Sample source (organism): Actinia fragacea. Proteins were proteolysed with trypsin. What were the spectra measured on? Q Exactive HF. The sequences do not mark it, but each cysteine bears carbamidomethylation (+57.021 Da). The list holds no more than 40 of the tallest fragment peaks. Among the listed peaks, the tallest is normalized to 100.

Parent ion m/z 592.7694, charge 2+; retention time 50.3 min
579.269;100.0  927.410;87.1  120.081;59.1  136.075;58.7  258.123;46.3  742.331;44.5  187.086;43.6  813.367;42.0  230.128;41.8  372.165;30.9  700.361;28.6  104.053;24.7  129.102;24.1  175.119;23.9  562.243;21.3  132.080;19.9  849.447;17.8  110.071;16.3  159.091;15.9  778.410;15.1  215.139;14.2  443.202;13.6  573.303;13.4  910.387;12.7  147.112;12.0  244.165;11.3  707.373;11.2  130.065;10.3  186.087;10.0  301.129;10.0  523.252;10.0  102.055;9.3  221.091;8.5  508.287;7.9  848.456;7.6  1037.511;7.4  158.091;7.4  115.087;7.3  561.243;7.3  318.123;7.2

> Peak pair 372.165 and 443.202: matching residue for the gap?
It works out to 71.037, which fits alanine (A) (residue mass 71.037).

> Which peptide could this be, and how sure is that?
AWNAYPFCR (near certain)

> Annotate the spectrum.
y4 579.269, y7 927.410, F immonium 120.081, Y immonium 136.075, b2 258.123, y5 742.331, y6 813.367, a2 230.128, b3 372.165, y1 175.119, y4-NH3 562.243, W immonium 159.091, b4 443.202, y7-NH3 910.387, int(NA) 186.087, int(WN) 301.129, y1-NH3 158.091, y2-NH3 318.123
Further peaks fit a co-eluting peptide: FGMAAALSGTMK/2 at m/z 592.79, with y1 147.112, y5 523.252, y7 707.373, y8 778.410, y9 849.447, y11 1037.511